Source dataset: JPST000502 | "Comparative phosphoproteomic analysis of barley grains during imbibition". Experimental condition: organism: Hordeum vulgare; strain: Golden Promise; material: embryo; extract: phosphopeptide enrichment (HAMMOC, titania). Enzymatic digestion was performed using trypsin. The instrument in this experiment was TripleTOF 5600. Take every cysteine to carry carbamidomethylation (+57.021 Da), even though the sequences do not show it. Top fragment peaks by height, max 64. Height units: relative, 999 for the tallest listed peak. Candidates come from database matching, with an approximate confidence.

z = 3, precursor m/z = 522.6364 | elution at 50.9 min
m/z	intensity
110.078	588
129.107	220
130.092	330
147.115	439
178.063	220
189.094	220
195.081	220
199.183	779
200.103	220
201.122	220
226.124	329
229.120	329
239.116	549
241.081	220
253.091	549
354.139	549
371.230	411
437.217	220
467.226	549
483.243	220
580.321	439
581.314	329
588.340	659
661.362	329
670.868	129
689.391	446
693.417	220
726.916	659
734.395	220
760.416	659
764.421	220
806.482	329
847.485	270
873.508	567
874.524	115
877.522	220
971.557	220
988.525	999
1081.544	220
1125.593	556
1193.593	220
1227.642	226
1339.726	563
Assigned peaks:
y1 147.115
a2 199.183
internal AQ 200.103
internal DL 229.120
internal TH 239.116
y3-H2O 371.230
internal HDLA 437.217
internal LTHD 467.226
b11-H2O 2+ 580.321
y5 588.340
y12-H2O 2+ 661.362
y6 689.391
y13 2+ 726.916
y7 760.416
b7 806.482
y8 873.508
b8 877.522
y9 988.525
y10 1125.593
y12 1339.726
Peptide: LLLTHDLATAQELK (prob. 0.99)
Modifications: none
Elemental formula: C70H120N18O22
Monoisotopic mass: 1564.8825 Da
Measured neutral mass: 1564.887 Da